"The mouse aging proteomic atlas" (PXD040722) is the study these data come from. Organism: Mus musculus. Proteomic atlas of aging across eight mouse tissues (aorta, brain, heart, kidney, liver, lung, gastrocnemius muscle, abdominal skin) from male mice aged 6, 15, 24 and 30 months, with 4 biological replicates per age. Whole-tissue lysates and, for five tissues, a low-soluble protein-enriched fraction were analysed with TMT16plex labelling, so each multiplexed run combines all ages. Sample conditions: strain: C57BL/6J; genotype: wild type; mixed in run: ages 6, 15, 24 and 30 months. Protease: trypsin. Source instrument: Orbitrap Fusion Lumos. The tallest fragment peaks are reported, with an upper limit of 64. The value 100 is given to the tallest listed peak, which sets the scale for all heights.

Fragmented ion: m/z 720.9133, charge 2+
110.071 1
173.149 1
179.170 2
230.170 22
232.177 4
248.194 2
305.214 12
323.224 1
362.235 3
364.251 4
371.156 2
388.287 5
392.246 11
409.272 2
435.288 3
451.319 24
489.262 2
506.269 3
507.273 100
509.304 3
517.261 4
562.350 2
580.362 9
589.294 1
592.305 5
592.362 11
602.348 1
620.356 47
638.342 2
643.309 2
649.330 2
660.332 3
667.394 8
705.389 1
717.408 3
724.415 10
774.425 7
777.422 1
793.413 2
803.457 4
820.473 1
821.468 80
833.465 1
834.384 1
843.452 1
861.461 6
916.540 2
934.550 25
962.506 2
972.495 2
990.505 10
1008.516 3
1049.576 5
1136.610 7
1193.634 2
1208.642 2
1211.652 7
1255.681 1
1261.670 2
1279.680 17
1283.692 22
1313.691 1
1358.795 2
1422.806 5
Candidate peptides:
- (tmtpro)-SDLPGSEK(tmtpro), firm
PTMs: a TMTpro tag on the N-terminus and a TMTpro tag on K8
Chemical formula: C50[13C]14H107N11[15N]4O21
Monoisotopic mass: 1439.8117 Da
Precursor mass error: +0.2 ppm
Matched intensity: 72%
Source protein: Na(+)/H(+) exchange regulatory cofactor NHE-RF2 (Nherf2, Q9JHL1)
Location: 275-282
Protein's organism: Mus musculus
Precursor neutral mass: 1439.812 Da
Interpreted peaks: y1+ (451.319) | y2+ (580.362) | y3+ (667.394) | y4+ (724.415) | y5+ (821.468) | y6+ (934.550) | y7+ (1049.576) | b1+ (392.246) | b2+ (507.273) | b3+ (620.356) | b4+ (717.408) | b5+ (774.425) | b6+ (861.461) | b7+ (990.505) | y2-H2O+ (562.350) | y5-H2O+ (803.457) | y6-H2O+ (916.540) | b2-H2O+ (489.262) | b3-H2O+ (602.348) | b6-H2O+ (843.452) | b7-H2O+ (972.495) | a1+ (364.251) | a3+ (592.362) | a6+ (833.465) | a7+ (962.506) | int. PGSE (371.156) | tag ion (305.214)